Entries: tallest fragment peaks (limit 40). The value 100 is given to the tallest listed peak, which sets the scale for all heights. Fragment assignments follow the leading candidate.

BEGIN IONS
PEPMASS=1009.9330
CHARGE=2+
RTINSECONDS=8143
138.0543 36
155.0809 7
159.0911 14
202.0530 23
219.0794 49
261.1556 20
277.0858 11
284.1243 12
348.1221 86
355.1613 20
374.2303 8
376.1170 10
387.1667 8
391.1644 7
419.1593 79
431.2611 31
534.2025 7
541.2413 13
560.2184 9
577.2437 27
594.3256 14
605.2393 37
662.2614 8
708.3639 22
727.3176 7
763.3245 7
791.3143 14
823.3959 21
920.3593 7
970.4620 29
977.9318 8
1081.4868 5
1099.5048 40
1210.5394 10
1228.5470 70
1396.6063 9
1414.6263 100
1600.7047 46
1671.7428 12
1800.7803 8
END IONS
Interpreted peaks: 155.0809 (b2-CH4SO), 159.0911 (W immonium), 219.0794 (b2), 261.1556 (y2), 277.0858 (internal M[+15.9949]E), 284.1243 (b3-CH4SO), 348.1221 (b3), 355.1613 (b4-CH4SO), 387.1667 (internal EAW), 391.1644 (a4), 419.1593 (b4), 431.2611 (y4), 534.2025 (internal M[+15.9949]EAW), 541.2413 (b5-CH4SO), 577.2437 (a5), 594.3256 (y5), 605.2393 (b5), 708.3639 (y6), 727.3176 (b6-CH4SO), 763.3245 (a6), 791.3143 (b6), 823.3959 (y7), 920.3593 (b7), 970.4620 (y8), 977.9318 (parent-CH4SO++), 1081.4868 (y9-H2O), 1099.5048 (y9), 1210.5394 (y10-H2O), 1228.5470 (y10), 1396.6063 (y11-H2O), 1414.6263 (y11), 1600.7047 (y12), 1671.7428 (y13), 1800.7803 (y14)
Best candidate: AM[+15.9949]EAWWEEFDNYGLNK
Certainty: 99%
Other contenders: none
Modifications: oxidation on M2 | Error: -0.1 ppm | Matched intensity: 90% | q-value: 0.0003 | Precursor neutral mass: 2017.851 Da | Order not fixed by the main ion series: A1-M2, G13-L14, N15-K16

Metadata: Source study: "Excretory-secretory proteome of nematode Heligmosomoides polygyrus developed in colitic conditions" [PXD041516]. The specimen is from Heligmosomoides polygyrus bakeri. Sample details: material: excretory-secretory products; time: L4 stage (6 days post infection). The peptides result from digestion with trypsin. Analysis was carried out on LTQ Orbitrap Elite.